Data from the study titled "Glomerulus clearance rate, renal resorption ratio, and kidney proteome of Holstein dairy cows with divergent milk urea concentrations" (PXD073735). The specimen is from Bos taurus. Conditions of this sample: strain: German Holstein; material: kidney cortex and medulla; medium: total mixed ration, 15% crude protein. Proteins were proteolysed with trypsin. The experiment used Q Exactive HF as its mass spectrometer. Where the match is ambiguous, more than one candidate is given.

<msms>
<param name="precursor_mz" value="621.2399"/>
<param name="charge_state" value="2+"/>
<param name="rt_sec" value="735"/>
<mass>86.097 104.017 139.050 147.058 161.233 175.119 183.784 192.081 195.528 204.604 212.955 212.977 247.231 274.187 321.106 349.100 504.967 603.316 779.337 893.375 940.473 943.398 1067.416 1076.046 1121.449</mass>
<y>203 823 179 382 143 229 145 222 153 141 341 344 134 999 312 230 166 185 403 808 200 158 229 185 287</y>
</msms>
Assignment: C(pam)C(pam)NSC(pam)EDVR - 99%
Monoisotopic mass: 1240.4635 Da | Share of listed intensity explained: 47% | Bonds covered: 5 of 8 | Taxon: Bos taurus | Order taken from the database: S4-D7
Annotation: a1 147.058 | y1 175.119 | y2 274.187 | a2 321.106 | b2 349.100 | y6 779.337 | y7 893.375 | y8 1067.416